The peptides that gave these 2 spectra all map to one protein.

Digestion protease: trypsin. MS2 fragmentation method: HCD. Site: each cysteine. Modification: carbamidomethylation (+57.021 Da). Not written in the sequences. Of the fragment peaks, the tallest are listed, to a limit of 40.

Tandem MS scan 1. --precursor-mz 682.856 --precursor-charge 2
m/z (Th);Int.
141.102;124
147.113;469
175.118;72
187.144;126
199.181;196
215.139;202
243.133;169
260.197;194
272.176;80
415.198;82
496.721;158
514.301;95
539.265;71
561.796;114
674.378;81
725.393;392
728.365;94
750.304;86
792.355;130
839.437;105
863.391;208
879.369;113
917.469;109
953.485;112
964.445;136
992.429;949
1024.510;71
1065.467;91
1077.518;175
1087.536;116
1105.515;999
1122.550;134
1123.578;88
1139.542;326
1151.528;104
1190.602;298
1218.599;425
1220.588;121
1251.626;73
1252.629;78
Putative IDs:
1. IEYDRGEELIK, 99%
Peak annotations: {"147.113": "y1+", "215.139": "a2+", "243.133": "b2+", "260.197": "y2+", "496.721": "b8++", "561.796": "y9++", "863.391": "b7+", "992.429": "b8+", "1077.518": "a9+", "1105.515": "b9+", "1190.602": "a10+", "1218.599": "b10+", "1251.626": "y10+", "1252.629": "y10+ iso1"}

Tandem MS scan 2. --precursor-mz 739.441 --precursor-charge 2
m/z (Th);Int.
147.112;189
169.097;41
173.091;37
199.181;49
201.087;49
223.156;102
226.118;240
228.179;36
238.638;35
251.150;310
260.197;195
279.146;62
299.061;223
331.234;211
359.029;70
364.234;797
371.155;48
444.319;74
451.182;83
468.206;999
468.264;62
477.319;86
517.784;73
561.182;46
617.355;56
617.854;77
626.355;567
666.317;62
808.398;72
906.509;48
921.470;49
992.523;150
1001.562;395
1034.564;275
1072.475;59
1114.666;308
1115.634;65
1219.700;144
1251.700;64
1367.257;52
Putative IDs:
1. IIHLTQQAEIAIK, 99%
Peak annotations: {"147.112": "y1+", "173.091": "internal AE-CO", "199.181": "a2+", "201.087": "internal AE", "223.156": "internal IH-CO", "251.150": "internal IH", "260.197": "y2+", "331.234": "y3+", "364.234": "b3+", "444.319": "y4+", "477.319": "b4+", "517.784": "b9++", "617.355": "y11-H2O++", "617.854": "y11-H2O++ iso1", "626.355": "y11++", "1001.562": "y9+", "1034.564": "b9+", "1251.700": "y11+"}

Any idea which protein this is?
LysR family transcriptional regulator (B9G79_13235, A0A1Z3NAF6, Bdellovibrio bacteriovorus).

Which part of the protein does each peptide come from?
IIHLTQQAEIAIK (72-84), IEYDRGEELIK (125-135).

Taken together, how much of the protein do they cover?
They account for 24 of the protein's 301 residues (8%).